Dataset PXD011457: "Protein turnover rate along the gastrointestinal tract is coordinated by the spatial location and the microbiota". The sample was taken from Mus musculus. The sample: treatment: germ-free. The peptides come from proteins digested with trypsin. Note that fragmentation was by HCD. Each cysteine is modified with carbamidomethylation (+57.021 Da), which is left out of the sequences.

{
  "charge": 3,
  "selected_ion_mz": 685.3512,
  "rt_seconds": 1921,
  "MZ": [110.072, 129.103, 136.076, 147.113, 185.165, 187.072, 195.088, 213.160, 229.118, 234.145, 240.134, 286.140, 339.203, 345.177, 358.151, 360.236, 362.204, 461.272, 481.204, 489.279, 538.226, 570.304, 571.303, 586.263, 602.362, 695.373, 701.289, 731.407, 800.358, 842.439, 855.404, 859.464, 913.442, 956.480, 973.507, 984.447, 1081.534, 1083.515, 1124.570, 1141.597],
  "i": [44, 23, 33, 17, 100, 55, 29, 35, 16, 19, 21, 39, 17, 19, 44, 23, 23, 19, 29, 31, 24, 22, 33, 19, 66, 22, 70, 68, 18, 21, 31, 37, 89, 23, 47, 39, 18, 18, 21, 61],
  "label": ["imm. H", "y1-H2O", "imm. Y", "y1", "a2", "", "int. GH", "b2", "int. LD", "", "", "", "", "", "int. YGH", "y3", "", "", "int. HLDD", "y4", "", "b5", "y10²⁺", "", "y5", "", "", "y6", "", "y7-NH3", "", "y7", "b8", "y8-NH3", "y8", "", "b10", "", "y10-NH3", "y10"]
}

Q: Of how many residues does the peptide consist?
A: The peptide has 18 residues.

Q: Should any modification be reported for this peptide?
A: No, there is none to report.

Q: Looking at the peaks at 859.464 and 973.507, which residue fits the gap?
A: It works out to 114.043, which fits asparagine (N) (residue mass 114.043).

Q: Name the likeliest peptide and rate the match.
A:
1) IVYGHLDDPANQEIERGK | 99%

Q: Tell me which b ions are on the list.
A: b2, b5, b8 and b10.

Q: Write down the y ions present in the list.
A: y1, y3, y4, y5, y6, y7, y8 and y10.